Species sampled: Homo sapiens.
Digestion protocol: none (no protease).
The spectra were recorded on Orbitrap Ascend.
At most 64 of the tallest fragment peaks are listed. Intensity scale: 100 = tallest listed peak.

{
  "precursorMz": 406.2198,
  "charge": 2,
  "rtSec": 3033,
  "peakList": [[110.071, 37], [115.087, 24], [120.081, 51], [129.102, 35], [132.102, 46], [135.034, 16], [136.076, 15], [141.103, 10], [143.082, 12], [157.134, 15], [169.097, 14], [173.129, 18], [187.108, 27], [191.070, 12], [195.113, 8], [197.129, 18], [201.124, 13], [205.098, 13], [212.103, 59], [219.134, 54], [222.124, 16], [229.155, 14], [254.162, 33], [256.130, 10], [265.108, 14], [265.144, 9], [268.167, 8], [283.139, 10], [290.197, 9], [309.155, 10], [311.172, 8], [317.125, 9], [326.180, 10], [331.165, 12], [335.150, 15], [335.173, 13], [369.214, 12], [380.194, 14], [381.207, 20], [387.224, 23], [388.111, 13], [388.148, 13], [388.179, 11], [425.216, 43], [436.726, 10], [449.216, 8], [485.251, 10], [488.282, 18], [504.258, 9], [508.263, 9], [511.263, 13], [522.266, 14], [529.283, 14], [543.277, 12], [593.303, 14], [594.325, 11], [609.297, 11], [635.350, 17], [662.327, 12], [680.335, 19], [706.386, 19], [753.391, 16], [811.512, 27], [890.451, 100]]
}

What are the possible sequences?
1. AAAPNPASL [99%]

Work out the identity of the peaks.
132.102 [y1] | 219.134 [y2] | 387.224 [y4] | 143.082 [b2] | 311.172 [b4] | 425.216 [b5] | 522.266 [b6] | 593.303 [b7] | 680.335 [b8] | 201.124 [y2-H2O] | 369.214 [y4-H2O] | 504.258 [b6-H2O] | 662.327 [b8-H2O] | 115.087 [a2] | 256.130 [int(PAS)] | 283.139 [int(APN)] | 309.155 [int(PNP)] | 380.194 [int(APNP)]

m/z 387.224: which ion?
The annotation at m/z 387.224 is y4, which stands for the last 4 residues (PASL), charge 1+.

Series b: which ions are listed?
b2, b4, b5, b6, b7 and b8.